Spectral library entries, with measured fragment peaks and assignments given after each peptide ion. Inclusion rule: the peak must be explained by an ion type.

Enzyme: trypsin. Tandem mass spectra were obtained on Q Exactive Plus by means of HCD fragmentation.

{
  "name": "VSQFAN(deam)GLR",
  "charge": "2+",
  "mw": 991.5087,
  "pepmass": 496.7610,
  "masses": [120.0809,157.1086,158.0921,159.1125,169.0969,175.1188,187.1079,271.1764,288.2027,297.1555,315.1664,345.2240,363.1672,442.2398,443.2247,460.2508,531.2881,678.3564,789.3870,806.4136,893.4451],
  "heights": [64,6,22,20,13,98,14,5,7,13,10,100,5,5,10,50,41,30,6,6,9],
  "assignment": ["immonium F","y1-H2O","y1-NH3","a2","b2-H2O","y1","b2","y2-NH3","y2","b3-H2O","b3","y3","internal SQF","y4-H2O","y4-NH3","y4","y5","y6","y7-NH3","y7","y8"]
}
Confidence: 0.99